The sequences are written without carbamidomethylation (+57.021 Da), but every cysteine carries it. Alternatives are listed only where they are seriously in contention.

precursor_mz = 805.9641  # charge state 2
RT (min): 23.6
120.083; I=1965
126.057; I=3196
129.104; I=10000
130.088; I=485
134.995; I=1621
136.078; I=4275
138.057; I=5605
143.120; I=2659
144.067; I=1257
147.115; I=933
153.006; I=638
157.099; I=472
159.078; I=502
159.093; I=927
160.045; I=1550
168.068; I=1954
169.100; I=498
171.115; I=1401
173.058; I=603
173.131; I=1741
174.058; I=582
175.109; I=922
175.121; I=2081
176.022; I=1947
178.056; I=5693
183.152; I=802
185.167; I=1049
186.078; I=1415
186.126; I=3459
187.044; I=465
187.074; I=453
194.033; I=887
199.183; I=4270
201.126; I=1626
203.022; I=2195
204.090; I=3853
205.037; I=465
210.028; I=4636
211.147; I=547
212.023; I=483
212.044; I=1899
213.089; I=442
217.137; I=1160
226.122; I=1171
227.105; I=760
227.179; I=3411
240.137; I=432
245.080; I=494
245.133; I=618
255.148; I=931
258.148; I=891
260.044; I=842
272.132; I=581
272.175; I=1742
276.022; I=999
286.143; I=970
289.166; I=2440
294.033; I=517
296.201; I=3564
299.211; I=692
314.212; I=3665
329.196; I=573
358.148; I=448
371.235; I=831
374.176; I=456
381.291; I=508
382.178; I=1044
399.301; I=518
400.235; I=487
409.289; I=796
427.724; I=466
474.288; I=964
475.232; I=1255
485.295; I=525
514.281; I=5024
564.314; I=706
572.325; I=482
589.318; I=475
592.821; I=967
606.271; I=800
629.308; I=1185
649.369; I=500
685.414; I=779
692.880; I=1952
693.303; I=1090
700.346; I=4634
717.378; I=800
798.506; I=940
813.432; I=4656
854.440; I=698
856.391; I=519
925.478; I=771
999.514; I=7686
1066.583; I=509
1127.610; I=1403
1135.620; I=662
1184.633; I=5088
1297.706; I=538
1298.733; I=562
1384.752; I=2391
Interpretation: LISIGKWIADNQPR
Certainty: 90%
Could also be: none found
Elemental formula: C73H119N21O20
Share of listed intensity explained: 38%
Stretches of unproven order: none
What each peak is: 175.121: y1 +R, 272.175: y2 +P, 400.235: y3 +Q, 514.281: y4 +N, 629.308: y5 +D, 700.346: y6 +A, 813.432: y7 +I, 999.514: y8 +W, 1127.610: y9 +K, 564.314: y9++, 1184.633: y10 +G, 592.821: y10++, 1297.706: y11 +I, 649.369: y11++, 1384.752: y12 +S, 692.880: y12++, 227.179: b2 +LI, 314.212: b3 +S, 255.148: y2-NH3, 296.201: b3-H2O, 409.289: b4-H2O, 199.183: a2, 240.137: int SIG-H2O, 258.148: int SIG, 299.211: int IGK, 371.235: int ISIG, 485.295: int IGKW, 159.093: imm. W

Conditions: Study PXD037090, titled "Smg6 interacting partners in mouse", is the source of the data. Source organism: Mus musculus. Recorded for this sample: material: testis lysate; treatment: immunoprecipitation with anti-SMG7. The enzyme used for digestion was trypsin. Instrument and fragmentation method: LTQ Orbitrap Elite, HCD.